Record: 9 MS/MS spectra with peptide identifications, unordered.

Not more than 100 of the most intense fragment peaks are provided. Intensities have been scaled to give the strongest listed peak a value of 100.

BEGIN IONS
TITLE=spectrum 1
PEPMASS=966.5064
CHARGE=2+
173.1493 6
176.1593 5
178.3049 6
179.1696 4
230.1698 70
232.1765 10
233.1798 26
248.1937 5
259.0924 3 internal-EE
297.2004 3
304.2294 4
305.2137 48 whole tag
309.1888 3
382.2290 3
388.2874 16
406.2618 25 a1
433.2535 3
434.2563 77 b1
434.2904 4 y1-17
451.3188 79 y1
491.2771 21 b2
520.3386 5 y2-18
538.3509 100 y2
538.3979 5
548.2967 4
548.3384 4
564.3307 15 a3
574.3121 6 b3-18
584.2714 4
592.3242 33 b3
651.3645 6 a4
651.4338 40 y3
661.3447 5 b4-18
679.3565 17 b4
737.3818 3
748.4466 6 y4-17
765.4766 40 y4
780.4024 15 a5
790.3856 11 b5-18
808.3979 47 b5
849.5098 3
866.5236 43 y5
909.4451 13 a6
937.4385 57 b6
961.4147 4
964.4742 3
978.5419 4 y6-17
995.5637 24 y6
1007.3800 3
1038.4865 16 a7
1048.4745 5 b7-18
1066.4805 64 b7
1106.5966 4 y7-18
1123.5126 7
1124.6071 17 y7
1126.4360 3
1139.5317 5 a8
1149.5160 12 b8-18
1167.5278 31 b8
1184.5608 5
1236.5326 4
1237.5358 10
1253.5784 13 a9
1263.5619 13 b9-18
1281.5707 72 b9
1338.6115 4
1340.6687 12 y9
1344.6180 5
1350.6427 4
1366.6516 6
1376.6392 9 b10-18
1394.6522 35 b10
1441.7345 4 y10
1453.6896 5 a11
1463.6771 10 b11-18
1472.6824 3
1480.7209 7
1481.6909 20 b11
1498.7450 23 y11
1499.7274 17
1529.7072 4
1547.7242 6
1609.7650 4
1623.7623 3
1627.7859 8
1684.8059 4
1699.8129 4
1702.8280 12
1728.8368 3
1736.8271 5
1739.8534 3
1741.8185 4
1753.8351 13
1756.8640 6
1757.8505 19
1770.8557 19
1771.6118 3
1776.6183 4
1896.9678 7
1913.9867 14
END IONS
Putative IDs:
* [+304.2071]-EGTSEEETNLSK[+304.2071] (confidence 99%)
Theoretical neutral mass: 1930.9981 Da
Precursor mass error: +0.1 ppm
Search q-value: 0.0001
Stretches of unproven order: none

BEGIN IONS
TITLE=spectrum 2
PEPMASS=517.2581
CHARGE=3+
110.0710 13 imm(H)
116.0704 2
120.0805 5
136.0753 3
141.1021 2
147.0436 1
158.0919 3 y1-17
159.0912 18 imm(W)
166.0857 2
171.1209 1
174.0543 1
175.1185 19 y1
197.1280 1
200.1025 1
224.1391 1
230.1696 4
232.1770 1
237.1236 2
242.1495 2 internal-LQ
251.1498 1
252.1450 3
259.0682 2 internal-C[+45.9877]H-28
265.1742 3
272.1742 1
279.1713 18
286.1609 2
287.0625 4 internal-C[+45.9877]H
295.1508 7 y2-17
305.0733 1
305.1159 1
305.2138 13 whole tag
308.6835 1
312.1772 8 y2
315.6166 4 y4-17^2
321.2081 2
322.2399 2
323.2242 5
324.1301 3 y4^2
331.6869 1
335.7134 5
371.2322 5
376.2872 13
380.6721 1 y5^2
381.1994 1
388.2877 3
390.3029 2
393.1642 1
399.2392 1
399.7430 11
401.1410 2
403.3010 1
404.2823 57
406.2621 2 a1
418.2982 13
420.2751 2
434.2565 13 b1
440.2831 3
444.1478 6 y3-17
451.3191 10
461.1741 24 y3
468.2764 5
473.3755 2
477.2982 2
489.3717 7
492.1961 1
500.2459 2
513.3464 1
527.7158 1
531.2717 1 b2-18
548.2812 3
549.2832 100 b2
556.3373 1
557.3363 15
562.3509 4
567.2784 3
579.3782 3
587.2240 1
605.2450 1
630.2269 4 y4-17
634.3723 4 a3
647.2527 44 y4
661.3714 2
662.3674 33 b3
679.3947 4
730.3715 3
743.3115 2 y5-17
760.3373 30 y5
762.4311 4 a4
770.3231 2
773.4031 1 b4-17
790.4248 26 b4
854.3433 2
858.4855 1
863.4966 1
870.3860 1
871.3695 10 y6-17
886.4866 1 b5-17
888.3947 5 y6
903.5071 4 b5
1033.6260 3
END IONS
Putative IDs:
* [+304.2071]-EDLQLWC[+45.9877]HR (confidence 90%)

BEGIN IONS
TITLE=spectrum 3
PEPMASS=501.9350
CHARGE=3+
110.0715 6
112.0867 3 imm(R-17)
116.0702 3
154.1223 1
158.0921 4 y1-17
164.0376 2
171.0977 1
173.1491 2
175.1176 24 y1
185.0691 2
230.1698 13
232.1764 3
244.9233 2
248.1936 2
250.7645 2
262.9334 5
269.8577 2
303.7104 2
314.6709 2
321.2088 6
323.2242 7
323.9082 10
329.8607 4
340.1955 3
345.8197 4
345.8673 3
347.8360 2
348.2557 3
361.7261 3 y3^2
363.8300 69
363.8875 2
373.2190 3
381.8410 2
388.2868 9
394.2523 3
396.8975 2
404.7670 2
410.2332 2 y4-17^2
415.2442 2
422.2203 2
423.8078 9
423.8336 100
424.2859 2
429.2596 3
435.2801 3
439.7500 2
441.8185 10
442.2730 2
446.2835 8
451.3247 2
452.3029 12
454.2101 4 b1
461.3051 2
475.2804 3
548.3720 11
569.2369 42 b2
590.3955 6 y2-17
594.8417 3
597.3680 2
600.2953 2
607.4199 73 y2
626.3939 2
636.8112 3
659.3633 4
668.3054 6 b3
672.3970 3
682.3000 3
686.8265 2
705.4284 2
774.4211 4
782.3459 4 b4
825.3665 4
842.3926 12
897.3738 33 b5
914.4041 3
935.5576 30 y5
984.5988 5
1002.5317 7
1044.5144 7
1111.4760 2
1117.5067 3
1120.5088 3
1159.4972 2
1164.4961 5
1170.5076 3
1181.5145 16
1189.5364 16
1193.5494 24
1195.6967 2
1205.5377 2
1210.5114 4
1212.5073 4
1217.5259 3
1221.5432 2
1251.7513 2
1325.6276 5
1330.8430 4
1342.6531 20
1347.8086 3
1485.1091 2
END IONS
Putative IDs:
* [+304.2071]-C[+45.9877]DVNDK[+304.2071]R (confidence 90%)

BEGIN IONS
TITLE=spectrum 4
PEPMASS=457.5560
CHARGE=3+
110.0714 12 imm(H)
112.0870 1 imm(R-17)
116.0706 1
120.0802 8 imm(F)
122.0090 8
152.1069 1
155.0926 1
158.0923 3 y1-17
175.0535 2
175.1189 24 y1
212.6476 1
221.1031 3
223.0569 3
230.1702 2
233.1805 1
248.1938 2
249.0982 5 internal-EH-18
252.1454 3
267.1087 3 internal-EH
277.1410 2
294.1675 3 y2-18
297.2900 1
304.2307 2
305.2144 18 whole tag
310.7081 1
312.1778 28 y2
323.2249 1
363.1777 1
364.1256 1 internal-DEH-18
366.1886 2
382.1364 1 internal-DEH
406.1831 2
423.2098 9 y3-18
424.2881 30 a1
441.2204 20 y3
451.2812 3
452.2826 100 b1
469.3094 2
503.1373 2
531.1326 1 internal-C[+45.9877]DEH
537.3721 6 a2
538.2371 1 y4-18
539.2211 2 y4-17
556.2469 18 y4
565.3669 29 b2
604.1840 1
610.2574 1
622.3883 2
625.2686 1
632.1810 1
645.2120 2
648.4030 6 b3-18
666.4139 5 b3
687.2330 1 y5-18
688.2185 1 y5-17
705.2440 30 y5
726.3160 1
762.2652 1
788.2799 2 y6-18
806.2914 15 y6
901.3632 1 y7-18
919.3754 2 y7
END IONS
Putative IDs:
* [+304.2071]-FLTC[+45.9877]DEHR (confidence 90%)

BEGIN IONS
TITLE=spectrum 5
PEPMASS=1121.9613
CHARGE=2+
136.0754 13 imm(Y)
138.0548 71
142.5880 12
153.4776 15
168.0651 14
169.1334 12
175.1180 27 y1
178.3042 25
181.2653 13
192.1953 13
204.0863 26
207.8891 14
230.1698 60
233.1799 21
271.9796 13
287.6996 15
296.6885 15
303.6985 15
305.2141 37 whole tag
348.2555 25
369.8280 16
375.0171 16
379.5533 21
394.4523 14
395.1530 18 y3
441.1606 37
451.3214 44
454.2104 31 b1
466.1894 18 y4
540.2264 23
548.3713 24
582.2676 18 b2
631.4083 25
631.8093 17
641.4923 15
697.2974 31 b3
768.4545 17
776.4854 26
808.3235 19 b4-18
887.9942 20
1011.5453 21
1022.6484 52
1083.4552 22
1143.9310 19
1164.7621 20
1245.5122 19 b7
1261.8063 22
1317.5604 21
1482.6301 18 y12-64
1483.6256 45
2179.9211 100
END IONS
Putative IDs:
* [+304.2071]-C[+45.9877]QDEQQYAQWM[+15.9949]AAC[+45.9877]R (confidence 90%)

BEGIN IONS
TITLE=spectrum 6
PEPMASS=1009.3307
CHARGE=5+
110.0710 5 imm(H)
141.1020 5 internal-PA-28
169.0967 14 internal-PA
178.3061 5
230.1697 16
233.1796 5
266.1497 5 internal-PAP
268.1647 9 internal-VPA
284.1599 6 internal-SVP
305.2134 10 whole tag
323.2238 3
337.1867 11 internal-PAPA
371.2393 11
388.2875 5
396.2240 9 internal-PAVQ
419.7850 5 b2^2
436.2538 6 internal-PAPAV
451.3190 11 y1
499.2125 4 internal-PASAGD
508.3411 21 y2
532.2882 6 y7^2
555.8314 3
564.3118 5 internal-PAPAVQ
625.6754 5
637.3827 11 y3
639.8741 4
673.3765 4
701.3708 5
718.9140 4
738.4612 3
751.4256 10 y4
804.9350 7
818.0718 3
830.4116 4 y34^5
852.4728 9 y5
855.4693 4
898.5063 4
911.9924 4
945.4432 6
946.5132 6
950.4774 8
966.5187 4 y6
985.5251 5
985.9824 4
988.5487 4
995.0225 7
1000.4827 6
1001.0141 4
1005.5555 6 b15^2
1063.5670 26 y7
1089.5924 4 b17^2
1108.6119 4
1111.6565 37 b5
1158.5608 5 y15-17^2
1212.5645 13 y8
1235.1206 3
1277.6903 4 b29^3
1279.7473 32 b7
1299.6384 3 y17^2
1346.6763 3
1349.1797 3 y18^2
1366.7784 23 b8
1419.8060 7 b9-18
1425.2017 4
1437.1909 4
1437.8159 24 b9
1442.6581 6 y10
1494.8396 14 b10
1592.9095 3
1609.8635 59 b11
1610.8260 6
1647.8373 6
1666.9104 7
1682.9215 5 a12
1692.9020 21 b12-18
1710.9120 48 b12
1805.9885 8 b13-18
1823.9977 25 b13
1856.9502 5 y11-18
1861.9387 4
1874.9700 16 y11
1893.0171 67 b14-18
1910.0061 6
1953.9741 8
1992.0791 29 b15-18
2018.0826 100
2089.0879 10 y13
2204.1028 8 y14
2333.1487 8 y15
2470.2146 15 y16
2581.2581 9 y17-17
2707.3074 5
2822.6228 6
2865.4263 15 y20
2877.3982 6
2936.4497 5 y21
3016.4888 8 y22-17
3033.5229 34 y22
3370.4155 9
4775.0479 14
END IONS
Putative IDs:
* [+304.2071]-TK[+304.2071]GDTPASAGDTLSVPAPAVQHEDTIK[+304.2071]TEC[+45.9877]PNTNEGK[+304.2071] (confidence 90%)

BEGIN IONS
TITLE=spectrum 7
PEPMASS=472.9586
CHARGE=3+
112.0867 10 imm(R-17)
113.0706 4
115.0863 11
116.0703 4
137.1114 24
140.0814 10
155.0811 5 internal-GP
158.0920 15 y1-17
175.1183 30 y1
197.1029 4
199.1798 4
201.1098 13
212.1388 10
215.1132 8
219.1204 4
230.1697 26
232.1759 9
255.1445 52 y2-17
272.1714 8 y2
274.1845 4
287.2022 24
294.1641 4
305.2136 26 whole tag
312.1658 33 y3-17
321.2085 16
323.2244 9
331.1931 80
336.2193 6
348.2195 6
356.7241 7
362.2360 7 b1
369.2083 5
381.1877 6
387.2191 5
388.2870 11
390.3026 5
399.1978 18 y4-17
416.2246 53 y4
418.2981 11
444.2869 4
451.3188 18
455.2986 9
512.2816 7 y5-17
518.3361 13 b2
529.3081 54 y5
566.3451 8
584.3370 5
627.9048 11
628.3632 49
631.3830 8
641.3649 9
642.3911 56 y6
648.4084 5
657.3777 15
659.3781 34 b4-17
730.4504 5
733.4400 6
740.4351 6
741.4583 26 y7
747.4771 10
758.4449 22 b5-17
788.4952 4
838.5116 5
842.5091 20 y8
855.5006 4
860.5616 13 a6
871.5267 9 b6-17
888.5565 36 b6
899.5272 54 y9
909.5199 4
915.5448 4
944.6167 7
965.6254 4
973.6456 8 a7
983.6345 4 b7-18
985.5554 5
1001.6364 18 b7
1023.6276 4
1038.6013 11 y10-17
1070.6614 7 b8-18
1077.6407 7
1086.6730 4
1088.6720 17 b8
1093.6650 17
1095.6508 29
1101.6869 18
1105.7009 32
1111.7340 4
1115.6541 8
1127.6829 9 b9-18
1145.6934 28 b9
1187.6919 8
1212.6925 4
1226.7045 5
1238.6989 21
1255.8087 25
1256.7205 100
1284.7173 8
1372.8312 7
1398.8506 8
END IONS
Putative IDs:
* [+304.2071]-GRGTVLLSGPR (confidence 99%)
Theoretical neutral mass: 1415.8533 Da
Precursor mass error: +0.4 ppm
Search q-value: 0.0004
Stretches of unproven order: none

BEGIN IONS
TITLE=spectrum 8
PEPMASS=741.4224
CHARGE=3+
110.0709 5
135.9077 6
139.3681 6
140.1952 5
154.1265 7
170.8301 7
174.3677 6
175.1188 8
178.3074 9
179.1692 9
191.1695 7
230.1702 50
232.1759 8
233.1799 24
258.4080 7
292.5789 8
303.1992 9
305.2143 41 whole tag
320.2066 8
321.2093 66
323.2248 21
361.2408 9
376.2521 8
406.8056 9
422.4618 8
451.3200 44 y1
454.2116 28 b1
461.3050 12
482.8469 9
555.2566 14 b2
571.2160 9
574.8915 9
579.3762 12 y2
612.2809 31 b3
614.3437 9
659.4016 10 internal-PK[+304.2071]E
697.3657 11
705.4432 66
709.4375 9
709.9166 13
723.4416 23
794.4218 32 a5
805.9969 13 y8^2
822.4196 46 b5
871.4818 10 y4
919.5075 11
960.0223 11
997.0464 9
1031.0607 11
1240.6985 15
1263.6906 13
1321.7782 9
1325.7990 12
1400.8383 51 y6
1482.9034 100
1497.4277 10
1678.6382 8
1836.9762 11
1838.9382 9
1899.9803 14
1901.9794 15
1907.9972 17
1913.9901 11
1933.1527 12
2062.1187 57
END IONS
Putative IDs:
* [+304.2071]-C[+45.9877]TGPLPK[+304.2071]EYQK[+304.2071] (confidence 90%)

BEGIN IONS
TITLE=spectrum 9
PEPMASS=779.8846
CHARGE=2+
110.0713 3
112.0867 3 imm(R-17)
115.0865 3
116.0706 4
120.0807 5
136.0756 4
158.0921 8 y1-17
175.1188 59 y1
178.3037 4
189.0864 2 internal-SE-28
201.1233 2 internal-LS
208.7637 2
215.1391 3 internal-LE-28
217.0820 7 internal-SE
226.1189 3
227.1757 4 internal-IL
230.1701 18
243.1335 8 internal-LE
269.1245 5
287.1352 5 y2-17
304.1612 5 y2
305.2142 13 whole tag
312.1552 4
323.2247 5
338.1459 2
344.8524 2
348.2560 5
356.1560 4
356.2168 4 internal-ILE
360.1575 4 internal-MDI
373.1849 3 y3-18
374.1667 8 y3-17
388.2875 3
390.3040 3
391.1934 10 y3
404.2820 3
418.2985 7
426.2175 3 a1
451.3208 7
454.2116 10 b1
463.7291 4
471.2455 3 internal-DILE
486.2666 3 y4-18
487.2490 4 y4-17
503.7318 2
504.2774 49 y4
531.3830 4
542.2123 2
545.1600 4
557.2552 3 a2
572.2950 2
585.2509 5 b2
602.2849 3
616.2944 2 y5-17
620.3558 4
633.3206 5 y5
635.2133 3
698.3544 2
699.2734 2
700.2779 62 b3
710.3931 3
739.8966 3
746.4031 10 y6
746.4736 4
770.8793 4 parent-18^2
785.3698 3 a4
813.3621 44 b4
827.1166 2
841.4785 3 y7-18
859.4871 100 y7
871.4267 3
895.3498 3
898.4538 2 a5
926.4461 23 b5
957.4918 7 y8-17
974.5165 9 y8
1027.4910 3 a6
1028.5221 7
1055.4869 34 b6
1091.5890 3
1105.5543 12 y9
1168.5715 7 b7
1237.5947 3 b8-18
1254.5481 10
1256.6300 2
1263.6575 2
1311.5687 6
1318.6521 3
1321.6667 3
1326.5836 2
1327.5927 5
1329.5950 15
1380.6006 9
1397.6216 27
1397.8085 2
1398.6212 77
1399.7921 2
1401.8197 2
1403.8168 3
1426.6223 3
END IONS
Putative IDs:
* [+304.2071]-C[+45.9877]MDILELSER (confidence 90%)

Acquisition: This one is from Mus musculus. Protease used: trypsin. MS instrument: Orbitrap Fusion Lumos.